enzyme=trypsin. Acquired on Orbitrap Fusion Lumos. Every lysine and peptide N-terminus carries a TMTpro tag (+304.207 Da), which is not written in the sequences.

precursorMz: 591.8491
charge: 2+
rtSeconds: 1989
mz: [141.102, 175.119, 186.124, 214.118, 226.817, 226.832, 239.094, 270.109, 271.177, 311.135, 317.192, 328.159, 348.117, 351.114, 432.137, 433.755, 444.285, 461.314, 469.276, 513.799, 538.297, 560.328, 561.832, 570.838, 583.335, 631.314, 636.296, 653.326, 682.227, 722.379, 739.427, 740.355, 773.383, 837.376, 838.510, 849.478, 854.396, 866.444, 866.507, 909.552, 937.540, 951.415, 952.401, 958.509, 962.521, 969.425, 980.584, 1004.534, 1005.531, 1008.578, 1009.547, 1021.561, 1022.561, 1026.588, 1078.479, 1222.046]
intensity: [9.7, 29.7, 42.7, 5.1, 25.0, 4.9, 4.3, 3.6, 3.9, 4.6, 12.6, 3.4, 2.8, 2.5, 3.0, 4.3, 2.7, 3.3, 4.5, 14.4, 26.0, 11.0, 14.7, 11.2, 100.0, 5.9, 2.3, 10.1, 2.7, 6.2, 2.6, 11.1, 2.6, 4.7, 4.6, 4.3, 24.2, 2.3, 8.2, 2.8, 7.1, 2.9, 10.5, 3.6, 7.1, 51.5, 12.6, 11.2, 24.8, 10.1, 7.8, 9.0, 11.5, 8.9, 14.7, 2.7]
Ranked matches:
#1 RIYEAAR (low)
Measured neutral mass: 1181.684 Da
Peak identities:
175.119  y1
317.192  y3
433.755  b4(2+)
461.314  b1
469.276  b5(2+)
583.335  parent-NH3(2+)
722.379  y6
838.510  a4
849.478  b4-NH3
866.507  b4
937.540  b5
980.584  a6
1008.578  b6